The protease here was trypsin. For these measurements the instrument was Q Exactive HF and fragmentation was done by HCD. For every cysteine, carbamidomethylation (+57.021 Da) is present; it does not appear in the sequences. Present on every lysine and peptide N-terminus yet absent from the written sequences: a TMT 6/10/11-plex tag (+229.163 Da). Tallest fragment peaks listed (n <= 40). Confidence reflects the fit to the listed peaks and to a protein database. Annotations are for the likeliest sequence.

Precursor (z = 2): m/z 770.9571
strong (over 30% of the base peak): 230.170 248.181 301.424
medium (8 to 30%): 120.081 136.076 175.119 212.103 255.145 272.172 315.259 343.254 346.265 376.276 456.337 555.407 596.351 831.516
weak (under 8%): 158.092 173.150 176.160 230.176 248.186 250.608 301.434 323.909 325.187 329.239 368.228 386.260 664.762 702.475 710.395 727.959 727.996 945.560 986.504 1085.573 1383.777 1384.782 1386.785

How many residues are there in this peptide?
A total of 11 residues.

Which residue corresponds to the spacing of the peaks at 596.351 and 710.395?
Taking the difference yields 114.044, in agreement with asparagine (N), residue mass 114.043.

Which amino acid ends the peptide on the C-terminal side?
R, that is, arginine.

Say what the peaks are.
175.119 -> y1, 272.172 -> y2, 596.351 -> y5, 710.395 -> y6, 986.504 -> y8, 1085.573 -> y9, 343.254 -> b1, 456.337 -> b2, 555.407 -> b3, 702.475 -> b4, 831.516 -> b5, 945.560 -> b6, 158.092 -> y1-NH3, 255.145 -> y2-NH3, 368.228 -> y3-NH3, 315.259 -> a1, 325.187 -> int. PNI, 120.081 -> immonium F, 230.170 -> intact tag

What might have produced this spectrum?
LIVFENPNIPR (firm, 99%)